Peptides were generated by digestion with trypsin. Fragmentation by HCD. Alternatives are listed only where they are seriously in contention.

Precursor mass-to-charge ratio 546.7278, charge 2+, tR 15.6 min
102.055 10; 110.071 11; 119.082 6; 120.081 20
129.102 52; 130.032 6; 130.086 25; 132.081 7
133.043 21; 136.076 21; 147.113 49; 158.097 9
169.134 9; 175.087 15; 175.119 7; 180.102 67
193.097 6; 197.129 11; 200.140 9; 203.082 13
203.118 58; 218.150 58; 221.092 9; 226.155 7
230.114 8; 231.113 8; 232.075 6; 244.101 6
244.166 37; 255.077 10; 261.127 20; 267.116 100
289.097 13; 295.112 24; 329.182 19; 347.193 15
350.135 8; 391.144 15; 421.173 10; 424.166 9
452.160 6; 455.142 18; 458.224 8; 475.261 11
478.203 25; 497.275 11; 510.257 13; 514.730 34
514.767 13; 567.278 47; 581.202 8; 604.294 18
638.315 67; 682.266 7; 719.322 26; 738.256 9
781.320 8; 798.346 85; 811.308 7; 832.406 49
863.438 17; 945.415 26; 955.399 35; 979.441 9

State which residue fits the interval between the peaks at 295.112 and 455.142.
The residue mass of cysteine (C) with carbamidomethylation is 160.031, which matches the gap of 160.030.

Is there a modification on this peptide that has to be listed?
Yes, report oxidation on M1 and carbamidomethylation on C3.

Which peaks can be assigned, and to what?
* 147.113 = y1 +K
* 218.150 = y2 +A
* 347.193 = y3 +E
* 510.257 = y4 +Y
* 567.278 = y5 +G
* 638.315 = y6 +A
* 798.346 = y7 +C(+57.02)
* 945.415 = y8 +F
* 295.112 = b2 +M(+15.99)F
* 455.142 = b3 +C(+57.02)
* 129.102 = y1-H2O
* 130.086 = y1-NH3
* 200.140 = y2-H2O
* 329.182 = y3-H2O
* 781.320 = y7-NH3
* 231.113 = b2-CH4SO
* 391.144 = b3-CH4SO
* 682.266 = b6-CH4SO
* 811.308 = b7-CH4SO
* 267.116 = a2
* 514.730 = prec-CH4SO++
* 193.097 = int GY-CO
* 221.092 = int GY
* 232.075 = int C(+57.02)A
* 289.097 = int C(+57.02)AG
* 350.135 = int GYE
* 421.173 = int AGYE
* 452.160 = int C(+57.02)AGY
* 102.055 = Imm-E
* 120.081 = Imm-F
* 133.043 = Imm-C(cam)
* 136.076 = Imm-Y

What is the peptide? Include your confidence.
M(+15.99)FC(+57.02)AGYEAK (confident, 99%)

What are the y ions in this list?
y1, y2, y3, y4, y5, y6, y7 and y8.

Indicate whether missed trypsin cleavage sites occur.
No.

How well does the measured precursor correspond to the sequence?
Since the calculated m/z is 546.7281, the error works out to -0.5 ppm.

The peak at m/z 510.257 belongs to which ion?
The ion y4 accounts for m/z 510.257: the last 4 residues (YEAK), charge 1+.